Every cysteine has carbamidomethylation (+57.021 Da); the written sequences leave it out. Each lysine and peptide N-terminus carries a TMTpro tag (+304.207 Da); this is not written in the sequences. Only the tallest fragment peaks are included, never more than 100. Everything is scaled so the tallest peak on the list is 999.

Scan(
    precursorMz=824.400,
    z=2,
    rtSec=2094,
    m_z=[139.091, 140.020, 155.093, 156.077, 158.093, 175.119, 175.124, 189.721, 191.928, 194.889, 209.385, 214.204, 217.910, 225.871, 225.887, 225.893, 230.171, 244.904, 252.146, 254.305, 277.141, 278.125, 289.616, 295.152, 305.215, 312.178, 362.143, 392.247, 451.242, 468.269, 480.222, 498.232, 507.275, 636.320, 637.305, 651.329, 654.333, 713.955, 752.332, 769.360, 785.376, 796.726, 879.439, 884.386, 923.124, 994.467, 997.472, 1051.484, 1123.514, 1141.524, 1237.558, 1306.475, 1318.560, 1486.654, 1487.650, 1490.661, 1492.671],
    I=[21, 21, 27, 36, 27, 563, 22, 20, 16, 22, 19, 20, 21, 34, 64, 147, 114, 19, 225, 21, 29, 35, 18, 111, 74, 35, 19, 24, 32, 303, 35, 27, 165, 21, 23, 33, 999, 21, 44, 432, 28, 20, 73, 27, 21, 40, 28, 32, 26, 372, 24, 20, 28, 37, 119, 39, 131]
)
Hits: {"SDGSLDDGEGVHR": 0.99}
Elemental formula: C60[13C]7H107N19[15N]2O27
Calculated mass: 1646.7821 Da
Intensity explained: 70%
Bonds covered: 11 of 12
Observed mass: 1646.785 Da
Fragment assignments:
654.333 y6
175.119 y1
769.360 y7
1141.524 y11
468.269 y4
507.275 b2
295.152 y2-NH3
305.215 cleaved tag
879.439 b6
752.332 y7-NH3
994.467 b7
312.178 y2
651.329 b4
1051.484 b8
451.242 y4-NH3
997.472 y9
158.093 y1-NH3
884.386 y8
1123.514 y11-H2O
392.247 b1
1237.558 b10
637.305 y6-NH3
636.320 y6-H2O

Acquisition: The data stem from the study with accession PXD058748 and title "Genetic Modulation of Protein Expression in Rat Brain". Sample source (organism): Rattus norvegicus. Sample conditions: material: whole brain. Proteins were subjected to digestion with trypsin. Run on Orbitrap Fusion, fragmented with HCD.